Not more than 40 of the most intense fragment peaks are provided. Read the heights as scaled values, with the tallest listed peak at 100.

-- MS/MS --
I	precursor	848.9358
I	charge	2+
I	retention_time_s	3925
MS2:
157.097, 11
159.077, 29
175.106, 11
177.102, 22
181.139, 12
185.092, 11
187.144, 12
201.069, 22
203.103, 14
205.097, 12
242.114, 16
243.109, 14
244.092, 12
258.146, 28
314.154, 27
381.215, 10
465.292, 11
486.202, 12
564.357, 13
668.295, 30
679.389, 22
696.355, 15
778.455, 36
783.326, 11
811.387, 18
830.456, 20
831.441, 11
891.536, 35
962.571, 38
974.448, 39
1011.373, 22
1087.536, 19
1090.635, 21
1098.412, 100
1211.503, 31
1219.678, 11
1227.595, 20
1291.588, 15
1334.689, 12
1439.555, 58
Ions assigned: 181.139 y_1 +R[Label:13C(6)], 465.292 y_4 +VAN, 564.357 y_5 +V, 679.389 y_6 +D, 778.455 y_7 +V, 891.536 y_8 +I, 962.571 y_9 +A, 1090.635 y_10 +Q, 1219.678 y_11 +E, 1334.689 y_12 +D, 205.097 b_2 +GF, 177.102 a_2
Top candidate: GFGTDEQAIVDVVANR[Label:13C(6)]
Conf.: 0.99
Modified residues: a heavy SILAC label on R16; Elemental formula: C66[13C]6H115N21O26; Mass error: +2.8 ppm; Backbone bonds with an ion: 11 of 15; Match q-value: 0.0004; Taxon: Homo sapiens

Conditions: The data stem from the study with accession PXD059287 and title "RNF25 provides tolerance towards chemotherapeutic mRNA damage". Sample organism: Homo sapiens. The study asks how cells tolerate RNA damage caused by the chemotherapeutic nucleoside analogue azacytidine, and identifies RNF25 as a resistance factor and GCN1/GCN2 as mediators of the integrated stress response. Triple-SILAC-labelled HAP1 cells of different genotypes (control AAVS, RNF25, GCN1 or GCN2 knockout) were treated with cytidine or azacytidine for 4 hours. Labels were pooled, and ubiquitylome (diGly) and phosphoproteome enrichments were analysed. Sample conditions: strain: HAP1; material: cells; dose: 5 µM; time: 4 hours; extract: diGly (ubiquitin remnant) peptide enrichment. Proteins were proteolysed with trypsin. MS2 spectra: HCD, acquired on Q Exactive Plus.